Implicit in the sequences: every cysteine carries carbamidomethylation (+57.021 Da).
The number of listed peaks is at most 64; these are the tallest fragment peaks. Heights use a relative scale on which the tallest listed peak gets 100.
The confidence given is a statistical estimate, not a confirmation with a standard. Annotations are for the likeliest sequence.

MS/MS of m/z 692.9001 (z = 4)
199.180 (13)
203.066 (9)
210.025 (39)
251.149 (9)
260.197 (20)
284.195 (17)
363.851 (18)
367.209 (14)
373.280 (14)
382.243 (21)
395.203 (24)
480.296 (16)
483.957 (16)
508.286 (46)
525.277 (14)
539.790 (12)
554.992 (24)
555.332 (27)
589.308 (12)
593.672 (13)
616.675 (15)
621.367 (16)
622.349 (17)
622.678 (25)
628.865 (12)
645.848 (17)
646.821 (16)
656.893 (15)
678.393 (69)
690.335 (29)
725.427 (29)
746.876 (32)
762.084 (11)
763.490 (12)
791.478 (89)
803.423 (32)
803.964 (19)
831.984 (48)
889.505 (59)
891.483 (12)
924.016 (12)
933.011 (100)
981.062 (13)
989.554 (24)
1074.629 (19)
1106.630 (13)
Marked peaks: {"y(2)+": 260.197, "y(3)+": 373.280, "y(11)++": 656.893, "y(12)++": 725.427, "y(12)+++": 483.957, "y(15)++": 831.984, "y(15)+++": 554.992, "y(16)++": 889.505, "y(17)++": 933.011, "y(17)+++": 622.349, "y(18)++": 989.554, "y(20)++": 1074.629, "b(4)+": 395.203, "b(5)+": 508.286, "b(6)+": 621.367, "b(7)+": 678.393, "b(8)+": 791.478, "b(11)+": 1106.630, "y(17)-H2O++": 924.016, "a(4)+": 367.209, "int SD": 203.066, "int HL": 251.149, "int LIG": 284.195, "y(15)+++ isotope": 555.332, "y(17)+++ isotope": 622.678}
Candidates:
* GTVHLIGLLSDGGVHSRLDQVQLLLK: fairly high
Mods: none; Calculated mass: 2767.5708 Da; Share of listed intensity explained: 67%; Neutral mass: 2767.571 Da

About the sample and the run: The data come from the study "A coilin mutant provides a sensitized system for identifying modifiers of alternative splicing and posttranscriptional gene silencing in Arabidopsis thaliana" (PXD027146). Source species: Arabidopsis thaliana. The sample: strain: Col-0; material: seedlings; time: 2 weeks old. The proteins had been digested by trypsin. The mass spectrometer used was Q Exactive, with HCD as the fragmentation method.